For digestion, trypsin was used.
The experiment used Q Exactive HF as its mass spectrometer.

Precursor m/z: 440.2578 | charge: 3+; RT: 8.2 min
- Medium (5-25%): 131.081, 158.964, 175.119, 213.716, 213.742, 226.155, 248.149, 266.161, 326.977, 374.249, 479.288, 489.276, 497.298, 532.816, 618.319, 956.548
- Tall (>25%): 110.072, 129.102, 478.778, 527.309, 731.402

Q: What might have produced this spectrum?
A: HKPPKLEDKAR, firm

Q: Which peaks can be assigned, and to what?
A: y1 at 175.119; y3 at 374.249; y4 at 489.276; y5 at 618.319; y6 at 731.402; y8 at 956.548; y8(2+) at 478.778; y9(2+) at 527.309; b2 at 266.161; b2-H2O at 248.149; KP internal at 226.155; H immonium at 110.072

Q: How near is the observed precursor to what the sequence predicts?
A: The calculated m/z is 440.2578, so the error is -0.1 ppm.

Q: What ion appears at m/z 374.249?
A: What appears at m/z 374.249 is y3, namely the last 3 residues (KAR), charge 1+.

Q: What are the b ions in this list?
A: b2.

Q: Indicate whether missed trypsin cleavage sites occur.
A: The count is 2, after K5 and K9.